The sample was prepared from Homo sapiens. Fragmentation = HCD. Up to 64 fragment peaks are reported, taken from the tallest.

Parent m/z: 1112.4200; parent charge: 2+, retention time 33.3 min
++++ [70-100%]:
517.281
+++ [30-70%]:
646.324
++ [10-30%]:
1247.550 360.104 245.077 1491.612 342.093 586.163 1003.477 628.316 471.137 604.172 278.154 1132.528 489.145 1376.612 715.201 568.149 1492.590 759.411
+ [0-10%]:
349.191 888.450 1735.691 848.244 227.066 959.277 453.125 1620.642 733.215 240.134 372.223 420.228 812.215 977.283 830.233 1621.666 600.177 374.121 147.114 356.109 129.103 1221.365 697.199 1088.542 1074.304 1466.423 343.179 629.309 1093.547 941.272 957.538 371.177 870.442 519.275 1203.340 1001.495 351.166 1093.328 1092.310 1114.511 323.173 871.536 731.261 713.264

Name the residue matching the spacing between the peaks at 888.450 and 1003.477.
Gap of 115.027 observed, consistent with residue mass 115.027 for aspartate (D).

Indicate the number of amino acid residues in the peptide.
The peptide is 19 residues long.

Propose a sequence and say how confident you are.
EDDEDEDEDEDEIEPAAMK 99%

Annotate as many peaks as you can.
  129.103 y1-H2O
  147.114 y1
  227.066 b2-H2O
  240.134 int PAA
  245.077 b2
  278.154 y2
  342.093 b3-H2O
  349.191 y3
  356.109 int EDE-H2O
  360.104 b3
  371.177 int PAAM
  374.121 int EDE
  420.228 y4
  471.137 b4-H2O
  489.145 b4
  517.281 y5
  586.163 b5-H2O
  604.172 b5
  628.316 y6-H2O
  646.324 y6
  715.201 b6-H2O
  733.215 b6
  759.411 y7
  830.233 b7-H2O
  848.244 b7
  870.442 y8-H2O
  888.450 y8
  959.277 b8-H2O
  977.283 b8
  1003.477 y9
  1074.304 b9-H2O
  1092.310 b9
  1114.511 y10-H2O
  1132.528 y10
  1203.340 b10-H2O
  1221.365 b10
  1247.550 y11
  1491.612 y13
  1620.642 y14
  1735.691 y15

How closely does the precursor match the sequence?
m/z (calc) = 1112.4157; error = +3.9 ppm.

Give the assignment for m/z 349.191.
At m/z 349.191 the ion is y3, which denotes the last 3 residues (AMK), charge 1+.

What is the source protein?
Nucleolin (NCL, P19338), residues 158 to 176.